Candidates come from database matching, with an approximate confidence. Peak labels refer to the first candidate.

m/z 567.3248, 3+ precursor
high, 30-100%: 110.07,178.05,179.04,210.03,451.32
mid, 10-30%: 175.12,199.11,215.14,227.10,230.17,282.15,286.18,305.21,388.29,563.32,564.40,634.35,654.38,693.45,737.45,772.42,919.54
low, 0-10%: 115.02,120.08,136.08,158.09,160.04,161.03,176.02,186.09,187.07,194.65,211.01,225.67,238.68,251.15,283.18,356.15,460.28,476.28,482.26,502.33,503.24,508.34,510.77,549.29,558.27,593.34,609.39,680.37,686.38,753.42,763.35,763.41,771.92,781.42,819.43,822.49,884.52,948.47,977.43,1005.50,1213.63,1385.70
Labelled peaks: 451.32 = y1 +K[TMTpro] | 564.40 = y2 +I | 693.45 = y3 +E | 822.49 = y4 +E | 919.54 = y5 +P | 460.28 = y5²⁺ | 593.34 = b2 +K[TMTpro]C[Carbamidomethyl] | 680.37 = b3 +S | 781.42 = b4 +T | 763.41 = b4-H2O | 753.42 = a4 | 305.21 = cleaved tag
Shortlist:
  K[TMTpro]C[Carbamidomethyl]STPEEIK[TMTpro]: 90%
  [TMTpro]-KC[Carbamidomethyl]STPEEIK[TMTpro]: 5%
These differ only in where the modification sits.
Mods: a TMTpro tag on K1, carbamidomethylation on C2 and a TMTpro tag on K9
Elemental formula: C61[13C]14H128N14[15N]4O23S
Monoisotopic mass: 1698.9472 Da
Explained intensity: 20%
Bond coverage: 7 of 8
Source protein: Destrin (Dstn, Q9R0P5)
Order not shown by the fragments: K1-C2

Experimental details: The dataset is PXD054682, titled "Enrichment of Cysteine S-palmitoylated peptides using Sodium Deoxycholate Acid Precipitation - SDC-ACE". Species listed for the study: Acyrthosiphon pisum and Mus musculus. Sample details: material: tissue membrane protein fraction (pooled TMT mix of six tissues); tmt channels: kidney, heart, brain, liver, brown adipose tissue, white adipose tissue (2 replicates each), tissue mixture; extract: SDC-ACE enriched de-palmitoylated peptides; method: TMTpro labelling, high pH RP fractionation, Orbitrap Exploris 480, HCD; fraction: high pH fraction 04. Digest: trypsin. The spectra were recorded with HCD fragmentation.